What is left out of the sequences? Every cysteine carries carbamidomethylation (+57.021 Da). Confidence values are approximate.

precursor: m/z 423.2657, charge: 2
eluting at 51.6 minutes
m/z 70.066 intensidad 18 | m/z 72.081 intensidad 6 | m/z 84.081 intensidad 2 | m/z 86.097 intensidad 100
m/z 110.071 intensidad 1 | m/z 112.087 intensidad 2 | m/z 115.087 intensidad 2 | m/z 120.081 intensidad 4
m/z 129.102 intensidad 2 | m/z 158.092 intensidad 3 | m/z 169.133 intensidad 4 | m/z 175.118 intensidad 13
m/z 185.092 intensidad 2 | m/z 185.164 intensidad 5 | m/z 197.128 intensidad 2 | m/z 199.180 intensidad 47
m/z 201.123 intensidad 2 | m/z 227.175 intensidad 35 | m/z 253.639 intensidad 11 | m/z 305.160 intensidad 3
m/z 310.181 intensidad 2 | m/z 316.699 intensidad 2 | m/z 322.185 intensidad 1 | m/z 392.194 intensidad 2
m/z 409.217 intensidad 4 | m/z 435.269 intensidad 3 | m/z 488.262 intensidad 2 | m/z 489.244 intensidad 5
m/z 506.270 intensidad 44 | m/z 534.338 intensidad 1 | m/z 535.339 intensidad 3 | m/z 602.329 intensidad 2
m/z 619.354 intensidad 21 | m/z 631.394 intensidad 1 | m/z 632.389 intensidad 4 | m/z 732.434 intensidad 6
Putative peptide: ILLPSFR
Probability correct: 99%
Formula: C41H68N10O9
Theoretical neutral mass: 844.5171 Da
Mass error: -0.3 ppm
Taxon: Phaeodactylum tricornutum
Assignments:
70.066: immonium P
86.097: immonium L/I
112.087: immonium R-NH3
120.081: immonium F
158.092: y1-NH3+
175.118: y1+
185.092: int. PS
199.180: a2+
227.175: b2+
253.639: y4++
305.160: y2-NH3+
310.181: y5++
322.185: y2+
392.194: y3-NH3+
409.217: y3+
488.262: y4-H2O+
489.244: y4-NH3+
506.270: y4+
602.329: y5-NH3+
619.354: y5+
732.434: y6+

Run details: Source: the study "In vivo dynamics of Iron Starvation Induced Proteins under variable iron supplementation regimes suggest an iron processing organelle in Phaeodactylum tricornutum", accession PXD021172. The sample was obtained from Phaeodactylum tricornutum. Experimental condition: material: cells. Enzymatic digestion was performed using trypsin. The instrument in this experiment was Q Exactive Plus.